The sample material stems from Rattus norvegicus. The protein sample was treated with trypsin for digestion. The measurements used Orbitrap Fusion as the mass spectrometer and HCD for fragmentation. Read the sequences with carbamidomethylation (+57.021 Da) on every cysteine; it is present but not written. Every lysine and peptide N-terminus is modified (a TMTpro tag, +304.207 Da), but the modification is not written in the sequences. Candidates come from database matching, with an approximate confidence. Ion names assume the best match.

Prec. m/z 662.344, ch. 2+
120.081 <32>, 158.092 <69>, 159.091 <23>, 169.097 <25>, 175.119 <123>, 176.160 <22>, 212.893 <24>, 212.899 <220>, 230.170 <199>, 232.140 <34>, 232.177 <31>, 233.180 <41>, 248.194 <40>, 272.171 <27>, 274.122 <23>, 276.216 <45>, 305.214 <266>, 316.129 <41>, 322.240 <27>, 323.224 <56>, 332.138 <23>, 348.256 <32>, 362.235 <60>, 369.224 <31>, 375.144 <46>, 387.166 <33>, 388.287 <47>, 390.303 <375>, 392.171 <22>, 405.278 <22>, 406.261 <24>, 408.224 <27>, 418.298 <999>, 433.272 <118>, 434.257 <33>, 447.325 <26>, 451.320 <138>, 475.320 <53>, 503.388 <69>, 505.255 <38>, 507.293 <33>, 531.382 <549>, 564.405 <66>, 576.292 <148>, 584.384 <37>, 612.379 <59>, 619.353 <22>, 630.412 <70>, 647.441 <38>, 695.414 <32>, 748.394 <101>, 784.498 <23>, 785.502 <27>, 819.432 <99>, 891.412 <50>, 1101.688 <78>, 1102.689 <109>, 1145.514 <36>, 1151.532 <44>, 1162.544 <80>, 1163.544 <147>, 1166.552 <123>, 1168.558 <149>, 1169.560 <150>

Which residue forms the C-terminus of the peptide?
R, that is, arginine.

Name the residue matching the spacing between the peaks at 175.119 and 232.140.
The residue matching the gap of 57.021 is glycine (G), residue mass 57.021.

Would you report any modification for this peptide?
No, none to report.

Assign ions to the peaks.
{"y1+ +R": 175.12, "y2+ +G": 232.14, "y3+ +C": 392.17, "y4+ +L": 505.26, "y5+ +A": 576.29, "y7+ +WE": 891.41, "b1+ +Q": 433.27, "b2+ +W": 619.35, "b3+ +E": 748.39, "b4+ +A": 819.43, "y1-NH3+": 158.09, "y3-NH3+": 375.14, "a1+": 405.28, "Imm-W": 159.09, "tag ion": 305.21}

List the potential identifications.
QWEALCGR
Certainty: high

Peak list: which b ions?
b1, b2, b3 and b4.

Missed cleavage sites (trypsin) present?
The peptide contains none.